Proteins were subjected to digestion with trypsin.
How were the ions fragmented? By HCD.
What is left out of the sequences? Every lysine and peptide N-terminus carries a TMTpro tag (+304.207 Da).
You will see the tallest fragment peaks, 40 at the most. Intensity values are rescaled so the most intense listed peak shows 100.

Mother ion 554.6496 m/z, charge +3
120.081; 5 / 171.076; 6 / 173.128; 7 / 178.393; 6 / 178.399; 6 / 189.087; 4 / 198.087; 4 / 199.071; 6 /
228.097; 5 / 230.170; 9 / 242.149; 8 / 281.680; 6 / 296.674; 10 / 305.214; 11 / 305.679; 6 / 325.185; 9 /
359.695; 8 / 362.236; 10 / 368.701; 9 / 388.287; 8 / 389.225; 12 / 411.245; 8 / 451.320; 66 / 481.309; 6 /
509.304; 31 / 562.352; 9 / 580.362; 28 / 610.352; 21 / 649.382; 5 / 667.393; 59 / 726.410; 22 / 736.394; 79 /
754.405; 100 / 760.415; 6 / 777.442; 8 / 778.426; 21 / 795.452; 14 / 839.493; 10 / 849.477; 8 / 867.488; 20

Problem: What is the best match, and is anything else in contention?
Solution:
* GFTGSLQSEK [99%]

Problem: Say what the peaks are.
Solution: imm F at 120.081, LQ internal at 242.149, y2-H2O^2+ at 281.680, whole tag at 305.214, b1 at 362.236, y4-H2O^2+ at 389.225, y1 at 451.320, a2 at 481.309, b2 at 509.304, y2-H2O at 562.352, y2 at 580.362, b3 at 610.352, y3-H2O at 649.382, y3 at 667.393, a5 at 726.410, b5-H2O at 736.394, b5 at 754.405, y4-H2O at 777.442, y4-NH3 at 778.426, y4 at 795.452, a6 at 839.493, b6-H2O at 849.477, b6 at 867.488

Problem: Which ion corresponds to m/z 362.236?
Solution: The peak at m/z 362.236 is assigned to b1, which represents the first residue (G), charge 1+.

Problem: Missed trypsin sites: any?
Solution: There are none.

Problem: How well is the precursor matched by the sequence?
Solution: Computed m/z 554.6500, giving -0.7 ppm error.